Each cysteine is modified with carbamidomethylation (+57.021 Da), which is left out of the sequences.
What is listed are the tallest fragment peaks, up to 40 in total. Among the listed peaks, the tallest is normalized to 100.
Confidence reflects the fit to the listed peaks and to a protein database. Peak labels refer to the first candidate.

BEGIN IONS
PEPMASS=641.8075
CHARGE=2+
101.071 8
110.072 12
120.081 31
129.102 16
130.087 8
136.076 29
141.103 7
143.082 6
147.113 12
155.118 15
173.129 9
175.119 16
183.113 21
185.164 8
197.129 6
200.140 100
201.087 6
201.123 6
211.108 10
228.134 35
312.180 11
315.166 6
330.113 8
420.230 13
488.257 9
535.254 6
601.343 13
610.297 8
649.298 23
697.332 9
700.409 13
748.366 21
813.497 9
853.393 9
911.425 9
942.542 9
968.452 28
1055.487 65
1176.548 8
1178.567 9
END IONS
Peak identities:
y1 +K 147.113
y3 +CL 420.230
y5 +ND 649.298
y7 +YV 911.425
y8 +G 968.452
y9 +S 1055.487
b2 +NL 228.134
b3 +S 315.166
b5 +GY 535.254
b7 +VN 748.366
y1-H2O 129.102
y1-NH3 130.087
b2-NH3 211.108
a2 200.140
internal LS-CO 173.129
internal LS-H2O 183.113
internal LS 201.123
imm. Y 136.076
Call: NLSGYVNDCLK (0.99)
Modifications: only the fixed ones
Matched intensity: 65%
Bonds covered: 8 of 10
From protein: Uncharacterized protein (SMACR_01193, A0A8S8ZW02)
Species: Sordaria macrospora
Measured neutral mass: 1281.600 Da

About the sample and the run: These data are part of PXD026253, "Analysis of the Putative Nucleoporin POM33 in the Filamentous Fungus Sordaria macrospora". The sample was prepared from Sordaria macrospora. Conditions of this sample: material: mycelium; medium: biomalt maize medium (BMM), liquid; time: 3 days growth; extract: anti-TagRFP-T pulldown, in-gel tryptic digest. The digest was prepared with trypsin. Data were collected on Q Exactive HF. These are deconvoluted peaks, so an ion of higher charge, the precursor included, can appear at its 1+ m/z.